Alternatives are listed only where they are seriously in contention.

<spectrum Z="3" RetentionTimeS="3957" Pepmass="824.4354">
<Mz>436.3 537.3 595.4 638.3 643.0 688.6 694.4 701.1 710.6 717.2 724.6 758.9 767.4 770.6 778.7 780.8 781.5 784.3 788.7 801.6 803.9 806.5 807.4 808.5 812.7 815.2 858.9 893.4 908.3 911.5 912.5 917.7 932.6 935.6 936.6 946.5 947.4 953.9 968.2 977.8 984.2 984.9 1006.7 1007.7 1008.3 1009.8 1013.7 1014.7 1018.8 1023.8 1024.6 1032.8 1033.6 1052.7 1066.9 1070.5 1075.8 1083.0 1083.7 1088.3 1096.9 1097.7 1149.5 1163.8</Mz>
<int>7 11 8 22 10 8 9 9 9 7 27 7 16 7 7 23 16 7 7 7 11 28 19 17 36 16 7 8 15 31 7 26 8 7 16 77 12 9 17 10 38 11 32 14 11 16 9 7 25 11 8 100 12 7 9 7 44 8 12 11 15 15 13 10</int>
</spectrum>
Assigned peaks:
* 436.3 = y3 +NFR
* 537.3 = y4 +T
* 638.3 = y5 +T
* 767.4 = y6 +E
* 911.5 = y8 +SG
* 801.6 = b7
* 1013.7 = b9 +IV
* 724.6 = b13++
* 917.7 = b17++
* 968.2 = b18++ +T
* 1018.8 = b19++ +T
* 1075.8 = b20++ +N
* 1149.5 = b21++ +F
* 806.5 = y7-H2O
* 893.4 = y8-H2O
* 1009.8 = b19-H2O++
* 643.0 = b12++ or y11-H2O++
* 780.8 = b14++ or y21-H2O+++
* 912.5 = y8 M+1
* 1014.7 = b9 M+1
Best candidate: IAIYRPSIVVGDYLSGETTNFR - 0.99
Mods: none | Molecular formula: C112H175N29O34 | Calculated monoisotopic mass: 2470.2856 Da | Bonds covered: 10 of 21 | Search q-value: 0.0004 | Observed mass: 2470.284 Da

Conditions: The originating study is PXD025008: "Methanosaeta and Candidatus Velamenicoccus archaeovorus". Experimental condition: run type: fraction series; organism: Methanosaeta and Candidatus Velamenicoccus archaeovorus (enrichment culture); material: cells; medium: methanogenic medium with limonene as carbon source; extract: 10 000 S pellet (10kS cells); fraction: gel slice 01. Peptides were produced with trypsin as the protease. Instrument = LTQ Orbitrap Velos; fragmentation = CID. MS2 resolution: low (0.5 m/z tolerance).